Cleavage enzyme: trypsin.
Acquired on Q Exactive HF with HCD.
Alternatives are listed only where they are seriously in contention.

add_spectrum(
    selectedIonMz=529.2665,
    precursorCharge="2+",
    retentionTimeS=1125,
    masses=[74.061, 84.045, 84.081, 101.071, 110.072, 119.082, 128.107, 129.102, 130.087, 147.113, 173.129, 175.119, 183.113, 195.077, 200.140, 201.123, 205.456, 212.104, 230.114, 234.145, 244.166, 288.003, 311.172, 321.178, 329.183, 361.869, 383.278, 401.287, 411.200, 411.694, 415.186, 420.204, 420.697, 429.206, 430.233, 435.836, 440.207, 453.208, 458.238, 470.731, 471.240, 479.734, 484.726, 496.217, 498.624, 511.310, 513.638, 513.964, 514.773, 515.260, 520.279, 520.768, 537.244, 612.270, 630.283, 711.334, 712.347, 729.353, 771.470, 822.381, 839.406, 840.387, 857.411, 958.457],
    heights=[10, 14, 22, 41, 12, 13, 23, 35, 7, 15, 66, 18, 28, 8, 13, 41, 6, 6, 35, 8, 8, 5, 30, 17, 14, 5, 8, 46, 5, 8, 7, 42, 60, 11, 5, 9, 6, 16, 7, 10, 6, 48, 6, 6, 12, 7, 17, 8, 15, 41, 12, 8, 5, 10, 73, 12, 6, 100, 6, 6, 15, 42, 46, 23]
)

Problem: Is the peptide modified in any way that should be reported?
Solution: No, nothing to report.

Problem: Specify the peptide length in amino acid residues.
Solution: Residue count: 10.

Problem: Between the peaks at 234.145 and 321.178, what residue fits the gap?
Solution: Gap: 87.033 | Match: serine (S) | Residue mass: 87.032

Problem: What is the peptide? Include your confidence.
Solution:
* VTQVDGHSSK | firm

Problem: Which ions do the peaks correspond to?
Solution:
| m/z | ion |
|---|---|
| 74.061 | imm. T |
| 84.045 | imm. Q-NH3 |
| 84.081 | imm. K-NH3 |
| 101.071 | imm. Q |
| 110.072 | imm. H |
| 129.102 | y1-H2O+ |
| 130.087 | y1-NH3+ |
| 147.113 | y1+ |
| 173.129 | a2+ |
| 183.113 | b2-H2O+ |
| 201.123 | b2+ |
| 212.104 | int. TQ-H2O |
| 230.114 | int. TQ |
| 234.145 | y2+ |
| 311.172 | b3-H2O+ |
| 321.178 | y3+ |
| 329.183 | b3+ |
| 420.204 | y8-H2O++ |
| 420.697 | y8-NH3++ |
| 429.206 | y8++ |
| 458.238 | y4+ |
| 470.731 | y9-H2O++ |
| 479.734 | y9++ |
| 515.260 | y5+ |
| 612.270 | y6-H2O+ |
| 630.283 | y6+ |
| 711.334 | y7-H2O+ |
| 729.353 | y7+ |
| 839.406 | y8-H2O+ |
| 840.387 | y8-NH3+ |
| 857.411 | y8+ |
| 958.457 | y9+ |

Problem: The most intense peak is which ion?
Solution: m/z 729.353 is y7+: the last 7 residues (VDGHSSK), charge 1+.